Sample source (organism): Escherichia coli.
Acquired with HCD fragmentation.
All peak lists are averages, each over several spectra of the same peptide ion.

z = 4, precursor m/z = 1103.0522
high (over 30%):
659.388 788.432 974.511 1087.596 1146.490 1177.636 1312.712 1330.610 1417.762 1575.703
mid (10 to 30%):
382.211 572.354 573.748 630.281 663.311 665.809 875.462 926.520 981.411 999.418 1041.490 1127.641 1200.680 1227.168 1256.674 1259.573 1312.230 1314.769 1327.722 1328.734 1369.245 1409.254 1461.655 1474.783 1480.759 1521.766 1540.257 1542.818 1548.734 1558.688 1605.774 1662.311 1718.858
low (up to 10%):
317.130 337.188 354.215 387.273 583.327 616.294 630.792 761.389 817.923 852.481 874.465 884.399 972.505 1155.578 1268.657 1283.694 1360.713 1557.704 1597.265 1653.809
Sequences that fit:
* EFGINHDADFLAMNPNGLVPLLRDDESDLILWESNAIVR, confident
Modifications: none; Molecular formula: C196H302N52O62S; Theoretical neutral mass: 4408.1798 Da; Bond coverage: 20 of 38; Source protein: Glutathione S-transferase GstB (gstB, P0ACA7); Residues the ladder does not order: E1-A8, P20-D28, N35-A36, I37-R39
What each peak is: [(317.13, "internal AMN"), (382.21, "internal PNGL"), (387.27, "y3"), (572.35, "y5"), (573.75, "b10++"), (630.28, "b11++"), (630.79, "b11++ isotope"), (659.39, "y6"), (665.81, "b12++"), (788.43, "y7"), (884.40, "b8"), (974.51, "y8"), (981.41, "b9-H2O"), (999.42, "b9"), (1087.60, "y9"), (1146.49, "b10"), (1177.64, "y20++"), (1200.68, "y10"), (1227.17, "y21++"), (1259.57, "b11"), (1283.69, "y22++"), (1312.23, "y23++"), (1312.71, "y23++ isotope"), (1330.61, "b12"), (1360.71, "y24-NH3++"), (1369.25, "y24++"), (1409.25, "y25-NH3++"), (1417.76, "y25++"), (1461.66, "b13"), (1474.78, "y26++"), (1548.73, "b28++"), (1557.70, "b14-H2O"), (1558.69, "b14-NH3"), (1575.70, "b14")]